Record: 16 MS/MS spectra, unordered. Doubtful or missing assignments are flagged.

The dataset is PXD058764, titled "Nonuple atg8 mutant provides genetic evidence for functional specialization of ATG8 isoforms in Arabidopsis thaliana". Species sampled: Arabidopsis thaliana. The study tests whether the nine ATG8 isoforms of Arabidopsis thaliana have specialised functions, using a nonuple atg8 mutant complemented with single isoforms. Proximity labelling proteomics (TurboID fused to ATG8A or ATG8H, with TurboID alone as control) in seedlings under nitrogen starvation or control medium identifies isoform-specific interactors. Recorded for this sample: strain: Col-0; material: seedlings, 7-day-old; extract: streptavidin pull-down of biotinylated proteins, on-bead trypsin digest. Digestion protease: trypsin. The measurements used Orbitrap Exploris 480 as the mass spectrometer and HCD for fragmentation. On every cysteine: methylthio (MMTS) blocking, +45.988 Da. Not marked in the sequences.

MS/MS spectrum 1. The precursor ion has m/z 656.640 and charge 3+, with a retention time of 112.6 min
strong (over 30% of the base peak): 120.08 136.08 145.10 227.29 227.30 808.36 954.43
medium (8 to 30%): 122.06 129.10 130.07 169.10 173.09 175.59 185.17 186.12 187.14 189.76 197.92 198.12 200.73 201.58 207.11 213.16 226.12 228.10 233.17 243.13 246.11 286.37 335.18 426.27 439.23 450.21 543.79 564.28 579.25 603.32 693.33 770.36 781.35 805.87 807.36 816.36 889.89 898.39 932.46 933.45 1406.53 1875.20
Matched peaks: 335.18 -> y3 +MGK, 450.21 -> y4 +D, 579.25 -> y5 +E, 807.36 -> y7 +DI, 954.43 -> y8 +F, 213.16 -> b2 +LV, 426.27 -> b4 +NV, 129.10 -> y1-H2O, 186.12 -> y2-H2O, 185.17 -> a2, 439.23 -> internal-PQNV, 120.08 -> F immonium, 808.36 -> y7+i
Leading candidate: LVNVCPQNVFDIEDMGK via the M+1 peak
ID confidence: probable
Next best: nothing close
Calculated monoisotopic mass: 1965.8998 Da | Cleavages seen: 7 of 16 | Observed mass: 1966.898 Da (M+1 peak) | Residues the ladder does not order: L1-V2, N3-V4, C5-V9, D11-I12, M15-K17

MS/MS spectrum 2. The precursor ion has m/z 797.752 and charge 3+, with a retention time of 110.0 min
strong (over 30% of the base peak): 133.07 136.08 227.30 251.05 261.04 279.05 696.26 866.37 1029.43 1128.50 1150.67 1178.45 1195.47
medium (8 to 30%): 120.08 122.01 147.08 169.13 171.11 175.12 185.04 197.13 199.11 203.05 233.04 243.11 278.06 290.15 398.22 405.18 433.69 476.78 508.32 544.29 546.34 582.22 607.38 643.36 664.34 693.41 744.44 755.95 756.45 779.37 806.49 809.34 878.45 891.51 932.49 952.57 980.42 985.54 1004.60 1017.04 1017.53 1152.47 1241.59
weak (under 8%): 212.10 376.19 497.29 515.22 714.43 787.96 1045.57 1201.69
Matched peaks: 147.08 -> y1 +Q, 544.29 -> y4 +HFI, 643.36 -> y5 +V, 952.57 -> y8 +PVI, 476.78 -> y8^2, 1150.67 -> y10 +PT, 582.22 -> b5, 696.26 -> b6 +N, 809.34 -> b7 +I, 405.18 -> b7^2, 866.37 -> b8 +G, 433.69 -> b8^2, 1029.43 -> b9 +Y, 515.22 -> b9^2, 1128.50 -> b10 +V, 1241.59 -> b11 +I, 169.13 -> internal-PV-CO, 171.11 -> internal-IG, 197.13 -> internal-PV, 199.11 -> internal-PT, 398.22 -> internal-HFI, 497.29 -> internal-IVHF, 508.32 -> internal-PTPVI, 546.34 -> internal-PVIVH, 607.38 -> internal-PTPVIV, 693.41 -> internal-PVIVHF, 120.08 -> F immonium, 136.08 -> Y immonium
Leading candidate: HEDAENIGYVIPTPVIVHFIQ
ID confidence: secure
Next best: nothing close
Calculated monoisotopic mass: 2390.2270 Da | Cleavages seen: 11 of 20 | Observed mass: 2390.234 Da | Specificity: one end was not made by the enzyme | Residues the ladder does not order: H1-E5, P12-T13, P14-I16, H18-I20

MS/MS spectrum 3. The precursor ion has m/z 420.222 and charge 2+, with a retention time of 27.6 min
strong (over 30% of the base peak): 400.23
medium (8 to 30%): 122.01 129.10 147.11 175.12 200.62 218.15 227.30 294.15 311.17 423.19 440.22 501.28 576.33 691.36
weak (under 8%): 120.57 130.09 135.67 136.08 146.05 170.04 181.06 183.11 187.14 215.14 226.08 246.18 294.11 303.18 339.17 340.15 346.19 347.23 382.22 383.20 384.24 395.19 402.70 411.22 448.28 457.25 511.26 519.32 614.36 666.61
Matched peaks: 175.12 -> y1 +R, 303.18 -> y2 +Q, 400.23 -> y3 +P, 501.28 -> y4 +T, 614.36 -> y5 +I, 226.08 -> b2 +[-18.0106]-EN, 339.17 -> b3 +I, 440.22 -> b4 +T, 382.22 -> y3-H2O, 383.20 -> y3-NH3, 423.19 -> b4-NH3, 311.17 -> a3, 411.22 -> precursor-H2O^2, 187.14 -> internal-IT-CO, 215.14 -> internal-IT
Leading candidate: [-18.0106]-ENITPQR
ID confidence: favoured
Next best: nothing close
Observed mass: 838.429 Da

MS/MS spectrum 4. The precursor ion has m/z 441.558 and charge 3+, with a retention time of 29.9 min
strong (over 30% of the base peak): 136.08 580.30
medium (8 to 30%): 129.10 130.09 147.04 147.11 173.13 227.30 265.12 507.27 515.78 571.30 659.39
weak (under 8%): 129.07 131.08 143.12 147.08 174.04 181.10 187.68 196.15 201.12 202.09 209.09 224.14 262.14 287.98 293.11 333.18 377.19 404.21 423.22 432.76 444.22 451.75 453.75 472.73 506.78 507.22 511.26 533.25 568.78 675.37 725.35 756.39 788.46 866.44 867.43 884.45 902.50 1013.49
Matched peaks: 147.11 -> y1 +K, 262.14 -> y2 +D, 333.18 -> y3 +A, 404.21 -> y4 +A, 533.25 -> y5 +E, 675.37 -> y6 +K[+14.0157], 788.46 -> y7 +L, 902.50 -> y8 +N, 451.75 -> y8^2, 515.78 -> y9^2 +Q, 580.30 -> y10^2 +E, 293.11 -> b2 +YE, 129.10 -> y1-H2O, 130.09 -> y1-NH3, 506.78 -> y9-H2O^2, 507.27 -> y9-NH3^2, 571.30 -> y10-H2O^2, 265.12 -> a2, 136.08 -> Y immonium
Leading candidate: YEQNLK[+14.0157]EAADK
ID confidence: probable
Next best: nothing close
Calculated monoisotopic mass: 1321.6514 Da | Cleavages seen: 10 of 10 | Observed mass: 1321.652 Da | Residues the ladder does not order: none

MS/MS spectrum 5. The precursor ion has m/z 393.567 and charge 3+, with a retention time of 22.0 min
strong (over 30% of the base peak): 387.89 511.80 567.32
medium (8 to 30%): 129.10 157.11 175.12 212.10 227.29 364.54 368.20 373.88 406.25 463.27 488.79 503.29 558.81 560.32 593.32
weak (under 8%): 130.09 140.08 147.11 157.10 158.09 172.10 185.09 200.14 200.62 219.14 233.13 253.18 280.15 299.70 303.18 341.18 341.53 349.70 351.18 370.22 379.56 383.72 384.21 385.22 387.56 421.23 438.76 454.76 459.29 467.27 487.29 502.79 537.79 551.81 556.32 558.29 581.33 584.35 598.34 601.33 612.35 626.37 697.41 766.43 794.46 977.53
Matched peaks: 175.12 -> y1 +R, 303.18 -> y3 +GA, 406.25 -> y8^2, 463.27 -> y9^2 +N, 511.80 -> y10^2 +P, 341.53 -> y10^3, 368.20 -> b3 +RPN, 233.13 -> b4^2 +P, 593.32 -> b6 +AG, 438.76 -> b8^2 +VR[+28.0313], 467.27 -> b9^2 +G, 502.79 -> b10^2 +A, 157.11 -> y1-H2O, 158.09 -> y1-NH3, 626.37 -> y6-NH3, 697.41 -> y7-NH3, 794.46 -> y8-NH3, 454.76 -> y9-NH3^2, 503.29 -> y10-NH3^2, 351.18 -> b3-NH3, 387.56 -> precursor-H2O^3, 387.89 -> precursor-NH3^3, 129.10 -> internal-GV-CO, 157.10 -> internal-GV, 212.10 -> internal-PN
Leading candidate: RPNPAGVR[+28.0313]GAR
ID confidence: probable
Next best: nothing close
Calculated monoisotopic mass: 1177.6792 Da | Cleavages seen: 8 of 10 | Observed mass: 1177.679 Da | Residues the ladder does not order: A5-G6, V7-R8

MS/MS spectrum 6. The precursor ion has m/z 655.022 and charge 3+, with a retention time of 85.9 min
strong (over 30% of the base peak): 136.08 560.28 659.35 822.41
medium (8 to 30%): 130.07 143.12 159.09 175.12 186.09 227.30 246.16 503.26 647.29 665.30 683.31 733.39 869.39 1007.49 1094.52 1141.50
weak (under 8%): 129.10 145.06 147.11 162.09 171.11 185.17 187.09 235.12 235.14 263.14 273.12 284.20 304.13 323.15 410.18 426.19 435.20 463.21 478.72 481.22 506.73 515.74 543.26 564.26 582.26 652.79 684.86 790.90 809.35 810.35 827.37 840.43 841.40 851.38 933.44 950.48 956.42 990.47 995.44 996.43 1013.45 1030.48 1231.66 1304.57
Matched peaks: 147.11 -> y1 +K, 1231.66 -> y11, 684.86 -> y12^2 +H, 733.39 -> y13^2 +P, 790.90 -> y14^2 +D, 840.43 -> y15^2 +V, 171.11 -> b2 +GL, 284.20 -> b3 +L, 129.10 -> y1-H2O, 143.12 -> a2
Leading candidate: GLLVDPHDQQSISEALLK
ID confidence: probable
Next best: nothing close
Calculated monoisotopic mass: 1962.0422 Da | Cleavages seen: 7 of 17 | Observed mass: 1962.044 Da | Specificity: one end was not made by the enzyme | Residues the ladder does not order: G1-L2, D8-L17

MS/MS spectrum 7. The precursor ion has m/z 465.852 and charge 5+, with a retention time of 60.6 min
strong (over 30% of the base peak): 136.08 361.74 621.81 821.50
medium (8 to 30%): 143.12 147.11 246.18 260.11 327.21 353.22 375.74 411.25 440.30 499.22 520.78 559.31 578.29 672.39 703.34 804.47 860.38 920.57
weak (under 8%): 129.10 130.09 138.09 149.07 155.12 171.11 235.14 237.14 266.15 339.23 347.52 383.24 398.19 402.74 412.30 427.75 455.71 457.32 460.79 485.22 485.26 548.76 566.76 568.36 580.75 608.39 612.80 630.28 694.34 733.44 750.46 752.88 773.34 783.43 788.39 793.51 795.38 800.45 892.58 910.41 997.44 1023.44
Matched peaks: 147.11 -> y1 +K, 246.18 -> y2 +V, 383.24 -> y3 +H, 427.75 -> y7^2, 485.26 -> y8^2 +D, 520.78 -> y9^2 +A, 347.52 -> y9^3, 578.29 -> y10^2 +D, 621.81 -> y11^2 +S, 703.34 -> y12^2 +Y, 752.88 -> y13^2 +V, 788.39 -> y14^2 +A, 327.21 -> b3 +RLG, 440.30 -> b4 +I, 568.36 -> b5 +Q, 750.46 -> b7 +T[-18.0106]V, 375.74 -> b7^2, 821.50 -> b8 +A, 411.25 -> b8^2, 920.57 -> b9 +V, 460.79 -> b9^2, 129.10 -> y1-H2O, 130.09 -> y1-NH3, 612.80 -> y11-H2O^2, 694.34 -> y12-H2O^2, 733.44 -> b7-NH3, 804.47 -> b8-NH3, 402.74 -> b8-NH3^2, 412.30 -> a4, 793.51 -> a8, 892.58 -> a9, 143.12 -> internal-LG-CO, 171.11 -> internal-LG, 237.14 -> internal-HV, 136.08 -> Y immonium
Leading candidate: RLGIQT[-18.0106]VAVYSDADRDSLHVK
ID confidence: probable
Next best: nothing close
Calculated monoisotopic mass: 2324.2237 Da | Cleavages seen: 14 of 20 | Observed mass: 2324.224 Da | Residues the ladder does not order: R1-G3, T6-V7, R15-L18

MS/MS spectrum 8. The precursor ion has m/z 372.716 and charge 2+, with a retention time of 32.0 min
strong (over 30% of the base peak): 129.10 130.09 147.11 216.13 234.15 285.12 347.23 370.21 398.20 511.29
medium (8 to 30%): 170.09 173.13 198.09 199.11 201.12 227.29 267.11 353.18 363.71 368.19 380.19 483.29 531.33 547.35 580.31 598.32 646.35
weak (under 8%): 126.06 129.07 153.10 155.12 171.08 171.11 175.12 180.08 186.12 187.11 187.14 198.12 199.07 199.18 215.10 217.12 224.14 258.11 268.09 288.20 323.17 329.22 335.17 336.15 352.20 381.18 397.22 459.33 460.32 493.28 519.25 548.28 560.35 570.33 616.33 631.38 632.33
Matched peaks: 147.11 -> y1 +K, 234.15 -> y2 +S, 347.23 -> y3 +L, 460.32 -> y4 +L, 547.35 -> y5 +S, 198.09 -> b2 +QS[-18.0106], 285.12 -> b3 +S, 398.20 -> b4 +L, 511.29 -> b5 +L, 598.32 -> b6 +S, 129.10 -> y1-H2O, 130.09 -> y1-NH3, 216.13 -> y2-H2O, 217.12 -> y2-NH3, 329.22 -> y3-H2O, 180.08 -> b2-H2O, 267.11 -> b3-H2O, 268.09 -> b3-NH3, 380.19 -> b4-H2O, 381.18 -> b4-NH3, 493.28 -> b5-H2O, 580.31 -> b6-H2O, 170.09 -> a2, 370.21 -> a4, 483.29 -> a5, 570.33 -> a6, 363.71 -> precursor-H2O^2, 173.13 -> internal-SL-CO, 201.12 -> internal-SL
Leading candidate: QS[-18.0106]SLLSK
ID confidence: probable
Next best: nothing close
Calculated monoisotopic mass: 743.4178 Da | Cleavages seen: 5 of 6 | Observed mass: 743.417 Da | Residues the ladder does not order: Q1-S2

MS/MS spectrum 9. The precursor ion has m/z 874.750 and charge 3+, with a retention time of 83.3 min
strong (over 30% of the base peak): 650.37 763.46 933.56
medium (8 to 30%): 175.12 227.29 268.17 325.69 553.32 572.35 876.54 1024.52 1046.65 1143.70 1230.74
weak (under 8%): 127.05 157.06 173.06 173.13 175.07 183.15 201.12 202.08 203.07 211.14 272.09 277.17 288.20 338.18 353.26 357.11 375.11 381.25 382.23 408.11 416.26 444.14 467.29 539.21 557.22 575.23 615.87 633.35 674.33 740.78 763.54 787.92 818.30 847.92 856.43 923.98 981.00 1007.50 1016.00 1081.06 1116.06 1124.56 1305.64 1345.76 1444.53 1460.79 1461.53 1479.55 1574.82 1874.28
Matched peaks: 175.12 -> y1 +R, 288.20 -> y2 +I, 416.26 -> y3 +Q, 553.32 -> y4 +H, 277.17 -> y4^2, 650.37 -> y5 +P, 325.69 -> y5^2, 763.46 -> y6 +L, 382.23 -> y6^2, 876.54 -> y7 +I, 933.56 -> y8 +G, 467.29 -> y8^2, 1046.65 -> y9 +L, 1143.70 -> y10 +P, 572.35 -> y10^2, 1230.74 -> y11 +S, 615.87 -> y11^2, 1345.76 -> y12 +D, 1460.79 -> y13 +D, 1574.82 -> y14 +N, 787.92 -> y14^2, 923.98 -> y17^2 +TGN, 981.00 -> y18^2 +N, 1024.52 -> y19^2 +S, 1081.06 -> y20^2 +L, 1124.56 -> y21^2 +S, 173.06 -> b2 +GD, 375.11 -> b4 +N[+0.9840]S, 575.23 -> b6 +SL, 1479.55 -> b15, 633.35 -> y5-NH3, 1016.00 -> y19-NH3^2, 1116.06 -> y21-NH3^2, 357.11 -> b4-H2O, 444.14 -> b5-H2O, 557.22 -> b6-H2O, 1461.53 -> b15-H2O, 157.06 -> internal-SS-H2O, 173.13 -> internal-SL-CO, 175.07 -> internal-SS, 183.15 -> internal-PL-CO, 201.12 -> internal-SL, 202.08 -> internal-SN, 203.07 -> internal-N[+0.9840]S, 211.14 -> internal-PL, 268.17 -> internal-PLG, 381.25 -> internal-PLGI
Leading candidate: GDN[+0.9840]SSLSNTGNNDDSPLGILPHQIR
ID confidence: probable
Next best: nothing close
Calculated monoisotopic mass: 2621.2318 Da | Cleavages seen: 20 of 24 | Observed mass: 2621.228 Da | Residues the ladder does not order: G1-D2, N3-S4, T9-N11

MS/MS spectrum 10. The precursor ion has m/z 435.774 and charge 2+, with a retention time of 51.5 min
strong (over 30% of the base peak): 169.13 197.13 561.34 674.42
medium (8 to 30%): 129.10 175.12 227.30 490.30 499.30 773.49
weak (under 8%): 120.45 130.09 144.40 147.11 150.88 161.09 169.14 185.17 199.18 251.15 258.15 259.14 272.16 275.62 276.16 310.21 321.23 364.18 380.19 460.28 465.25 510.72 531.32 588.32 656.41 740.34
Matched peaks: 175.12 -> y1 +R, 490.30 -> y4 +TLT, 561.34 -> y5 +A, 674.42 -> y6 +I, 773.49 -> y7 +V, 197.13 -> b2 +PV, 310.21 -> b3 +I, 259.14 -> y2-NH3, 656.41 -> y6-H2O, 169.13 -> a2
Leading candidate: PVIATLTR
ID confidence: probable
Next best: nothing close
Calculated monoisotopic mass: 869.5335 Da | Cleavages seen: 5 of 7 | Observed mass: 869.533 Da | Residues the ladder does not order: T5-T7

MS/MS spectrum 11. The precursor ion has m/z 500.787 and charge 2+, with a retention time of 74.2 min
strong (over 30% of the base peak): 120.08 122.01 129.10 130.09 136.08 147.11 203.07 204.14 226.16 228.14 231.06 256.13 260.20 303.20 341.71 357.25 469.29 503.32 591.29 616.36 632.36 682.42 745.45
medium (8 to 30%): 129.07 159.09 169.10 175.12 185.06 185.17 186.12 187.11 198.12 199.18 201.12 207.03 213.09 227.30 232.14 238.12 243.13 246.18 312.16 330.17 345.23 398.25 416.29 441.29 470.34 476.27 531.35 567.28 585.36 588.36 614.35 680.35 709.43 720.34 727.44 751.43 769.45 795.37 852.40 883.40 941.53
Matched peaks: 147.11 -> y1 +K, 204.14 -> y2 +G, 303.20 -> y3 +V, 416.29 -> y4 +I, 503.32 -> y5 +S, 632.36 -> y6 +E, 745.45 -> y7 +L, 256.13 -> b3 +S[-18.0106]SV, 129.10 -> y1-H2O, 130.09 -> y1-NH3, 186.12 -> y2-H2O, 187.11 -> y2-NH3, 614.35 -> y6-H2O, 727.44 -> y7-H2O, 238.12 -> b3-H2O, 567.28 -> b6-H2O, 129.07 -> a2, 228.14 -> a3, 312.16 -> internal-LES-H2O, 330.17 -> internal-LES
Leading candidate: S[-18.0106]SVLESIVGK
ID confidence: uncertain
Next best: SS[-18.0106]VLESIVGK [uncertain]
Same sequence; the site is what is uncertain.
Observed mass: 999.559 Da

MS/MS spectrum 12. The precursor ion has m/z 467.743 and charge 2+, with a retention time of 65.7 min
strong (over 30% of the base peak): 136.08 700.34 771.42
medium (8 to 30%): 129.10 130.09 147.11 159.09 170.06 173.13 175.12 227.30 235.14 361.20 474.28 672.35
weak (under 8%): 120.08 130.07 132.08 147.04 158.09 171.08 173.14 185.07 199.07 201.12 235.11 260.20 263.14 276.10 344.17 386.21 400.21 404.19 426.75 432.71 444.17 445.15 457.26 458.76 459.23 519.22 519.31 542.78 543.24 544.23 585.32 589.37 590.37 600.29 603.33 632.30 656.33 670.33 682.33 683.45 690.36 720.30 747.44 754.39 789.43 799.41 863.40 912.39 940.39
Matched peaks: 175.12 -> y1 +R, 361.20 -> y2 +W, 474.28 -> y3 +L, 603.33 -> y4 +E, 672.35 -> y5 +S[-18.0106], 771.42 -> y6 +V, 386.21 -> y6^2, 263.14 -> b2 +YV, 158.09 -> y1-NH3, 344.17 -> y2-NH3, 457.26 -> y3-NH3, 585.32 -> y4-H2O, 754.39 -> y6-NH3, 235.14 -> a2, 459.23 -> precursor-NH3^2, 171.08 -> internal-S[-18.0106]E-CO, 199.07 -> internal-S[-18.0106]E, 136.08 -> Y immonium, 159.09 -> W immonium
Leading candidate: YVS[-18.0106]ELWR
ID confidence: favoured
Next best: YVSE[-18.0106]LWR [outside chance]
Same sequence; the site is what is uncertain.
Observed mass: 933.471 Da

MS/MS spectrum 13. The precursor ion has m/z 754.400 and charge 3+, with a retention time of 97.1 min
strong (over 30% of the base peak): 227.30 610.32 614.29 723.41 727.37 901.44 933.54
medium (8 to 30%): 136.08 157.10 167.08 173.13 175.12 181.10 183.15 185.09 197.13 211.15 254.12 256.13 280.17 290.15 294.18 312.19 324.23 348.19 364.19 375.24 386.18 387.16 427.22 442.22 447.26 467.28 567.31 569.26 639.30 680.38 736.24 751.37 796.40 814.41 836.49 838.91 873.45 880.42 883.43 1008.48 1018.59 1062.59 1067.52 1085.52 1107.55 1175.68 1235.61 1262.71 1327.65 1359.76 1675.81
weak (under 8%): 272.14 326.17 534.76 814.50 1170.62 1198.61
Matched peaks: 348.19 -> y4, 447.26 -> y5 +V, 610.32 -> y6 +Y, 723.41 -> y7 +I, 836.49 -> y8 +I, 933.54 -> y9 +P, 467.28 -> y9^2, 1062.59 -> y10 +E, 1175.68 -> y11 +I, 1262.71 -> y12 +S, 1359.76 -> y13 +P, 680.38 -> y13^2, 272.14 -> b2 +DR, 387.16 -> b3 +N[+0.9840], 614.29 -> b6 +GGI, 727.37 -> b7 +L, 364.19 -> b7^2, 814.41 -> b8 +S, 901.44 -> b9 +S, 1085.52 -> b11 +PS, 1198.61 -> b12 +I, 1327.65 -> b13 +E, 796.40 -> b8-H2O, 883.43 -> b9-H2O, 442.22 -> b9-H2O^2, 1067.52 -> b11-H2O, 873.45 -> a9, 1170.62 -> a12, 157.10 -> internal-VG, 167.08 -> internal-SP-H2O, 183.15 -> internal-PI-CO, 185.09 -> internal-SP, 211.15 -> internal-PI, 324.23 -> internal-PII, 427.22 -> internal-PSIE, 136.08 -> Y immonium
Leading candidate: DRN[+0.9840]GGILSSPSIEPIIYVGSGK via the M+1 peak
ID confidence: probable
Next best: nothing close
Calculated monoisotopic mass: 2259.1747 Da | Cleavages seen: 15 of 21 | Observed mass: 2260.178 Da (M+1 peak) | Residues the ladder does not order: D1-R2, G4-I6, G19-K22

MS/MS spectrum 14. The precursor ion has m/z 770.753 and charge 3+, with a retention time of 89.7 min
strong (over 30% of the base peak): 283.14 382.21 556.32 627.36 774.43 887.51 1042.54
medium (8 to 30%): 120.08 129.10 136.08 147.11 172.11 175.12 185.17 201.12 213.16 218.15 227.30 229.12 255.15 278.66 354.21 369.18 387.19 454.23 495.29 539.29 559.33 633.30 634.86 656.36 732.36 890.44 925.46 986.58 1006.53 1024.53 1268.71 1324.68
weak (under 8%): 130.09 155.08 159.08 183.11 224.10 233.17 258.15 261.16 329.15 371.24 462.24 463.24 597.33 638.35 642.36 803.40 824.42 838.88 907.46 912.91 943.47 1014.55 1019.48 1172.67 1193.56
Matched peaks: 175.12 -> y1 +R, 556.32 -> y6, 278.66 -> y6^2, 627.36 -> y7 +A, 774.43 -> y8 +F, 887.51 -> y9 +L, 986.58 -> y10 +V, 1268.71 -> y13 +PGQ, 634.86 -> y13^2, 387.19 -> b4, 597.33 -> b6 +PI, 943.47 -> b10, 1042.54 -> b11 +V, 1324.68 -> b14 +PGQ, 539.29 -> y6-NH3, 369.18 -> b4-H2O, 824.42 -> b9-H2O, 925.46 -> b10-H2O, 1024.53 -> b11-H2O, 258.15 -> a3, 1014.55 -> a11, 155.08 -> internal-PG, 159.08 -> internal-GT, 183.11 -> internal-IS-H2O, 185.17 -> internal-VL-CO, 201.12 -> internal-IS, 213.16 -> internal-VL, 233.17 -> internal-LF-CO, 261.16 -> internal-LF, 283.14 -> internal-PGQ, 382.21 -> internal-VPGQ, 495.29 -> internal-PGQVL, 642.36 -> internal-PGQVLF, 120.08 -> F immonium
Leading candidate: PSTTPISGTTVPGQVLFAPGGVAR
ID confidence: probable
Next best: nothing close
Calculated monoisotopic mass: 2309.2379 Da | Cleavages seen: 10 of 23 | Observed mass: 2309.237 Da | Residues the ladder does not order: P1-T4, P5-I6, S7-T10, P12-Q14, P19-A23

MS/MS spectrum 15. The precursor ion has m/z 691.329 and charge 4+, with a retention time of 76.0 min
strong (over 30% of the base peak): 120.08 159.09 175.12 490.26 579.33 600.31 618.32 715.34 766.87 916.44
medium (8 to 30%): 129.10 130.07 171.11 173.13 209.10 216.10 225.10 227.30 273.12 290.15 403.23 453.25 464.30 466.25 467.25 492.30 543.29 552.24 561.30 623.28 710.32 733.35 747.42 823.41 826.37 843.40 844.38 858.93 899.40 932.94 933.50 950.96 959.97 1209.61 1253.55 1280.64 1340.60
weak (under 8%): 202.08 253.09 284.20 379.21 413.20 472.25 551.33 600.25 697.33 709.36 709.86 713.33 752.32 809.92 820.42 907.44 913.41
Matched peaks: 175.12 -> y1 +R, 290.15 -> y2 +D, 403.23 -> y3 +I, 490.26 -> y4 +S, 561.30 -> y5 +A, 618.32 -> y6 +G, 733.35 -> y7 +D, 844.38 -> y8 +Q[-17.0265], 171.11 -> b2 +IG, 284.20 -> b3 +I, 492.30 -> b5 +AH, 579.33 -> b6 +S, 747.42 -> b8 +PA, 933.50 -> b9 +W, 467.25 -> b9^2, 1209.61 -> b11 +FE, 1280.64 -> b12 +A, 709.36 -> b13^2 +H, 766.87 -> b14^2 +D, 823.41 -> b15^2 +L, 858.93 -> b16^2 +A, 916.44 -> b17^2 +D, 959.97 -> b18^2 +S, 273.12 -> y2-NH3, 472.25 -> y4-H2O, 543.29 -> y5-H2O, 600.31 -> y6-H2O, 715.34 -> y7-H2O, 826.37 -> y8-H2O, 913.41 -> y9-H2O, 907.44 -> b17-H2O^2, 950.96 -> b18-H2O^2, 464.30 -> a5, 551.33 -> a6, 209.10 -> internal-AH, 216.10 -> internal-GAS, 225.10 -> internal-HS, 253.09 -> internal-HD, 379.21 -> internal-GIAH, 120.08 -> F immonium, 159.09 -> W immonium, 709.86 -> b13^2+i
Leading candidate: IGIAHSPAWFEAHDLADSQ[-17.0265]DGASIDR
ID confidence: probable
Next best: nothing close
Calculated monoisotopic mass: 2761.2732 Da | Cleavages seen: 21 of 25 | Observed mass: 2761.287 Da | Residues the ladder does not order: I1-G2, A4-H5, P7-A8, F10-E11

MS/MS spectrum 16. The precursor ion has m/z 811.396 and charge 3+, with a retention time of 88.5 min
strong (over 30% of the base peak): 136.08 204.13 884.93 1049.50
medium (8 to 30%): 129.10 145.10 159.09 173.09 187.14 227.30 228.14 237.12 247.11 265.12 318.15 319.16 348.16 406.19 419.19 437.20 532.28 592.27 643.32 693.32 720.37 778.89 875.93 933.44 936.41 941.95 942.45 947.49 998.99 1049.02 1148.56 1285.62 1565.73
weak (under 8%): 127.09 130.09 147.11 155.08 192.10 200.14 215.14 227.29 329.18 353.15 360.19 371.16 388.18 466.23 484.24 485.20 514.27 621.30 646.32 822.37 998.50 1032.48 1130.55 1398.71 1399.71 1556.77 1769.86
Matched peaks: 147.11 -> y1 +K, 204.13 -> y2 +G, 319.16 -> y3 +N[+0.9840], 406.19 -> y4 +S, 592.27 -> y5 +W, 693.32 -> y6 +T, 822.37 -> y7 +E, 936.41 -> y8 +N, 1049.50 -> y9 +L, 1148.56 -> y10 +V, 1285.62 -> y11 +H, 643.32 -> y11^2, 1398.71 -> y12 +I, 1556.77 -> y14 +GT, 778.89 -> y14^2, 884.93 -> y16^2 +PD, 941.95 -> y17^2 +N, 998.50 -> y18^2 +L, 1049.02 -> y19^2 +T, 1130.55 -> y20^2 +Y, 173.09 -> b2 +AT, 437.20 -> b4 +YT, 933.44 -> b9, 129.10 -> y1-H2O, 130.09 -> y1-NH3, 388.18 -> y4-H2O, 875.93 -> y16-H2O^2, 155.08 -> b2-H2O, 318.15 -> b3-H2O, 419.19 -> b4-H2O, 532.28 -> b5-H2O, 646.32 -> b6-H2O, 145.10 -> a2, 187.14 -> internal-TL-CO, 200.14 -> internal-LN-CO, 215.14 -> internal-TL, 228.14 -> internal-LN, 237.12 -> internal-TY-CO, 247.11 -> internal-TY-H2O, 265.12 -> internal-TY, 329.18 -> internal-TLN, 371.16 -> internal-PDGT, 484.24 -> internal-PDGTI, 621.30 -> internal-PDGTIH, 136.08 -> Y immonium, 159.09 -> W immonium, 942.45 -> y17^2+i, 998.99 -> y18^2+i, 1399.71 -> y12+i
Leading candidate: ATYTLNPDGTIHVLNETWSN[+0.9840]GK
ID confidence: secure
Next best: nothing close
Calculated monoisotopic mass: 2431.1656 Da | Cleavages seen: 19 of 21 | Observed mass: 2431.166 Da | Residues the ladder does not order: A1-T2, P7-D8